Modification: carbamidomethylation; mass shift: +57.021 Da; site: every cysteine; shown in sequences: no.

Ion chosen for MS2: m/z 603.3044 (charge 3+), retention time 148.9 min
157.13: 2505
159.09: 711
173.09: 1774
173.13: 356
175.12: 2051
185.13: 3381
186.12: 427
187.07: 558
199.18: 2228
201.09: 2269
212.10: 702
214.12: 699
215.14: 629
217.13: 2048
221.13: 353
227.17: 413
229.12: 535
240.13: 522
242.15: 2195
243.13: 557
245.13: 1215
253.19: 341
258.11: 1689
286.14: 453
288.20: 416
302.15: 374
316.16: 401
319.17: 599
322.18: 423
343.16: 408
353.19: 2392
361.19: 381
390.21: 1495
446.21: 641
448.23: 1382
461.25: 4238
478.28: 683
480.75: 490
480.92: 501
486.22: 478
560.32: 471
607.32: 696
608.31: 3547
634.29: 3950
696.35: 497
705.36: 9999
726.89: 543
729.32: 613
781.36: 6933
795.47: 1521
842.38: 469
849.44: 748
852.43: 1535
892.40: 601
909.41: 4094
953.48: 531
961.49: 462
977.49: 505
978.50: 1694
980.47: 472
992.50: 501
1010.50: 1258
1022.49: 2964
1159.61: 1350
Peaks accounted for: [(175.12, "y1 +R"), (319.17, "y3 +SG"), (390.21, "y4 +A"), (461.25, "y5 +A"), (608.31, "y6 +F"), (705.36, "y7 +P"), (353.19, "y7++"), (852.43, "y8 +F"), (953.48, "y9 +T"), (1010.50, "y10 +G"), (201.09, "b2 +AE"), (258.11, "b3 +G"), (486.22, "b5 +VE"), (302.15, "y3-NH3"), (992.50, "y10-H2O"), (173.09, "a2"), (186.12, "int(VN-CO)"), (187.07, "int(EG)"), (214.12, "int(VN)"), (217.13, "int(FP-CO)"), (229.12, "int(VE)"), (245.13, "int(FP)"), (286.14, "int(EGV)"), (316.16, "int(PFA)"), (343.16, "int(EVN)")]
Peptide call: AEGVEVNVGTFPFAASGR
Probability: 99%
Modified residues: none | Formula: C80H122N22O26 | Monoisotopic mass: 1806.8901 Da | Share of listed intensity explained: 46% | Backbone bonds with an ion: 12 of 17 | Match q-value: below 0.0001 | Source protein: Dihydrolipoyl dehydrogenase (lpdG, Q9I3D1) | Position in protein: 375-392

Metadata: Sample organism: Pseudomonas aeruginosa PAO1. The sample: material: cells; medium: M9 minimal medium; time: 16 h (mid-log phase). The protein sample was treated with trypsin for digestion. Instrument: Q Exactive.